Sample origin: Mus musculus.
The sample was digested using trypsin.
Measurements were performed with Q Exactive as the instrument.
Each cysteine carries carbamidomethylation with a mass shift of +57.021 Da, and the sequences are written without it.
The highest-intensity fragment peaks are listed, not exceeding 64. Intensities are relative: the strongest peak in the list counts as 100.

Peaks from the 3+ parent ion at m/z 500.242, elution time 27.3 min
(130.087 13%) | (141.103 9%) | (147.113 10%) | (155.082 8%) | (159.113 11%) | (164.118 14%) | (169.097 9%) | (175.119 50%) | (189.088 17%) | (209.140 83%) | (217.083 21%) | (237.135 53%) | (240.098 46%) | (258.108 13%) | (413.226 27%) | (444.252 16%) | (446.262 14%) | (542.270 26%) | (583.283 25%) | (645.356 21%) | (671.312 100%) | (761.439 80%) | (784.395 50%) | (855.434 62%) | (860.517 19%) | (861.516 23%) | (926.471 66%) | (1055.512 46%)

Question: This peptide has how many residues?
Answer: 13 residues long.

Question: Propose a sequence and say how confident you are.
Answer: VSEQEAALEETHR, almost certain

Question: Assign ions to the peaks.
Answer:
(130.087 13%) ? | (141.103 9%) ? | (147.113 10%) ? | (155.082 8%) ? | (159.113 11%) a2 | (164.118 14%) ? | (169.097 9%) b2-H2O | (175.119 50%) y1 | (189.088 17%) internal SE-CO | (209.140 83%) ? | (217.083 21%) internal SE | (237.135 53%) ? | (240.098 46%) internal EQ-H2O | (258.108 13%) internal EQ | (413.226 27%) y3 | (444.252 16%) ? | (446.262 14%) ? | (542.270 26%) y4 | (583.283 25%) y10-H2O++ | (645.356 21%) ? | (671.312 100%) y5 | (761.439 80%) ? | (784.395 50%) y6 | (855.434 62%) y7 | (860.517 19%) ? | (861.516 23%) ? | (926.471 66%) y8 | (1055.512 46%) y9

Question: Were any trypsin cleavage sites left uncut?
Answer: Count: 0.

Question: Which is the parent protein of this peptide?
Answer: Dystrophin (Dmd, P11531), residues 2670 to 2682.

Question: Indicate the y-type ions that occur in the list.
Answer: y1, y3, y4, y5, y6, y7, y8 and y9.

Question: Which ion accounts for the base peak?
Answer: The peak at m/z 671.312 is y5: the last 5 residues (EETHR), charge 1+.